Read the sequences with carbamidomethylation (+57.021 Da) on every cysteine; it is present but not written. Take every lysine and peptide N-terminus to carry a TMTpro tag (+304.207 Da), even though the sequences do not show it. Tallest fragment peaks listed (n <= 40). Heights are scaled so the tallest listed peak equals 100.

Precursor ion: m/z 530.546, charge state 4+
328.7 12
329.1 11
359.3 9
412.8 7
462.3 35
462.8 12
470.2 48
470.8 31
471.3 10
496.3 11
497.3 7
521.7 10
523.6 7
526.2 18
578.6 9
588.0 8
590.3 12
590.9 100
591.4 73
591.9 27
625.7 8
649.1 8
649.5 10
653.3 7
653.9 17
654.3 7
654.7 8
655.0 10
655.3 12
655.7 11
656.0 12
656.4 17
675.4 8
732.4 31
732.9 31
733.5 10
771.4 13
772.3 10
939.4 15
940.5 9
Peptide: KSVQEPAN[+0.9840]CHLAR
Estimated confidence: 98%
Modified residues: deamidation on N8 | Formula: C78[13C]14H153N23[15N]4O27S | Calculated mass: 2118.1501 Da | Intensity explained: 46% | Bonds covered: 7 of 12 | Taxon: Macaca mulatta | Measured neutral mass: 2118.155 Da
Assigned peaks:
328.7 12 y(5) 2+
329.1 11 ?
359.3 9 y(3)
412.8 7 ?
462.3 35 b(3) 2+
462.8 12 ?
470.2 48 y(8) 2+
470.8 31 ?
471.3 10 ?
496.3 11 y(4)
497.3 7 ?
521.7 10 ?
523.6 7 ?
526.2 18 ?
578.6 9 ?
588.0 8 b(10) 3+
590.3 12 ?
590.9 100 b(5) 2+
591.4 73 ?
591.9 27 ?
625.7 8 ?
649.1 8 b(12) 3+
649.5 10 ?
653.3 7 ?
653.9 17 ?
654.3 7 ?
654.7 8 ?
655.0 10 ?
655.3 12 ?
655.7 11 ?
656.0 12 ?
656.4 17 y(5)
675.4 8 b(7) 2+
732.4 31 b(8) 2+
732.9 31 ?
733.5 10 ?
771.4 13 y(6)
772.3 10 ?
939.4 15 y(8)
940.5 9 y(8) isotope

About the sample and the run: Species of origin: Macaca mulatta. Experimental condition: run type: fraction series; material: seminal fluid; mixed conditions: pre-THC, moderate THC, heavy THC and post-discontinuation samples plus pooled reference. Enzyme used for proteolysis: trypsin. MS instrument: Orbitrap Fusion. Fragment masses are of low resolution, good to about 0.5 m/z.